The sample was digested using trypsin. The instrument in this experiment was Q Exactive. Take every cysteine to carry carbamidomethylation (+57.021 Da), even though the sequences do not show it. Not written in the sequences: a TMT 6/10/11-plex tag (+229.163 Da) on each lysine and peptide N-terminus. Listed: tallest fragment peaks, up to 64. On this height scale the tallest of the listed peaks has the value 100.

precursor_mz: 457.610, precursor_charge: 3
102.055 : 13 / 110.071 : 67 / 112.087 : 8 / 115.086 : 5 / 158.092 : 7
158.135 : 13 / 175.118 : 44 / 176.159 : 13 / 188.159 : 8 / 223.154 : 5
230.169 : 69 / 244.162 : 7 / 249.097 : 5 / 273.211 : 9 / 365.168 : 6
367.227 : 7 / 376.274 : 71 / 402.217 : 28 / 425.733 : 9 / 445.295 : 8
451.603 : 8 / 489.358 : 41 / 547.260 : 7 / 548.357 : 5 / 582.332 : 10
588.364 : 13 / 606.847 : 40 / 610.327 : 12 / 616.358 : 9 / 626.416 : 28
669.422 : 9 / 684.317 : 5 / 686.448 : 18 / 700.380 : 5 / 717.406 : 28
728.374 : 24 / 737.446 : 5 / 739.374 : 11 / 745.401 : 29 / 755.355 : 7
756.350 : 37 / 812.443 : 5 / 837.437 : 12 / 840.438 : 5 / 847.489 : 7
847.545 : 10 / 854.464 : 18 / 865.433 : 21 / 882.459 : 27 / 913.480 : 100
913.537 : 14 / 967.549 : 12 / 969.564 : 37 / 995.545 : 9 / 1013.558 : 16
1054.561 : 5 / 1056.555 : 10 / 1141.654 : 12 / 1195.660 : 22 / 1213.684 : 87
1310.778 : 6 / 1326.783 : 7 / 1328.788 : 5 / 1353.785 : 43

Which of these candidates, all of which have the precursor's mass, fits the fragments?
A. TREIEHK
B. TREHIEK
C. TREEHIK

Choose C, TREEHIK. Matched b and y ion counts: 4 for A, 4 for B and 8 for C.

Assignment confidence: fairly high
What each peak is: 102.06 [immonium E], 110.07 [immonium H], 112.09 [immonium R-NH3], 230.17 [tag ion], 244.16 [b2 2+], 376.27 [y1], 451.60 [prec-H2O 3+], 489.36 [y2], 588.36 [a3], 616.36 [b3], 626.42 [y3], 717.41 [a4], 728.37 [b4-NH3], 737.45 [y4-H2O], 745.40 [b4], 854.46 [a5], 865.43 [b5-NH3], 882.46 [b5], 967.55 [a6], 995.55 [b6]